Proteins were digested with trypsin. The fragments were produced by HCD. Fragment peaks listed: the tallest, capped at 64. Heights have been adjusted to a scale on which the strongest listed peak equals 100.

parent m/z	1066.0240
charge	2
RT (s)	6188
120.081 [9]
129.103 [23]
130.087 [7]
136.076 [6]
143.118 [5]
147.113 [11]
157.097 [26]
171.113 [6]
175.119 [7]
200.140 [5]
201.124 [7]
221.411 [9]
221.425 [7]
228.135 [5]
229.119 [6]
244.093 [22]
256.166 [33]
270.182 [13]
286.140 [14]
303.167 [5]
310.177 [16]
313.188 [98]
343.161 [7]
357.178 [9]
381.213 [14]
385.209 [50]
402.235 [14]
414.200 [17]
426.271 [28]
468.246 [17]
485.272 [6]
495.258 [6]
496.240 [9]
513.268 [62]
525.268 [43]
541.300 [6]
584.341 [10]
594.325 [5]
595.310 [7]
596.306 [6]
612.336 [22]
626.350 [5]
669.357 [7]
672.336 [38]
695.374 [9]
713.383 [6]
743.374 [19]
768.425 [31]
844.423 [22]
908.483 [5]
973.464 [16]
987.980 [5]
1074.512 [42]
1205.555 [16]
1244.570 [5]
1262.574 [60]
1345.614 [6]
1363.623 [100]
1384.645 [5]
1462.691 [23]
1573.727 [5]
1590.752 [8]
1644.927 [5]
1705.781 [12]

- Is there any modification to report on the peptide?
  Yes. Reportable: carbamylation on the N-terminus.

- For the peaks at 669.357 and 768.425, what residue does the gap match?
  The peaks are 99.068 apart, matching valine (V) with residue mass 99.068.

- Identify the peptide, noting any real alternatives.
  (+43.01)-IVGLDQVTGMTETAFGSAYK 0.99

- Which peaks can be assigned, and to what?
  immonium F at 120.081; a_1 at 129.103; y_1-17 at 130.087; immonium Y at 136.076; int. GL-28 at 143.118; y_1 at 147.113; b_1 at 157.097; int. GL at 171.113; int. QV-28 at 200.140; int. VT at 201.124; int. QV at 228.135; int. LD at 229.119; int. DQ at 244.093; b_2 at 256.166; int. VGL at 270.182; int. GLD at 286.140; y_2 at 310.177; b_3 at 313.188; int. DQV at 343.161; int. LDQ at 357.178; y_3 at 381.213; int. VGLD at 385.209; int. GLDQ at 414.200; b_4 at 426.271; y_4 at 468.246; y_5 at 525.268; b_5 at 541.300; b_6 at 669.357; y_6 at 672.336; y_7 at 743.374; b_7 at 768.425; y_8 at 844.423; b_9-18 at 908.483; y_9 at 973.464; y_19^2+ at 987.980; y_10 at 1074.512; y_11 at 1205.555; y_12-18 at 1244.570; y_12 at 1262.574; y_13-18 at 1345.614; y_13 at 1363.623; y_14 at 1462.691; y_15-17 at 1573.727; y_15 at 1590.752; y_16 at 1705.781

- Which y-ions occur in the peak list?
  y1, y2, y3, y4, y5, y6, y7, y8, y9, y10, y11, y12, y13, y14, y15, y16 and y19.

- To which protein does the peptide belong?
  Myosin-10 (MYH10, P35580), residues 625 to 644.

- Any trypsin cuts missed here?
  It has none.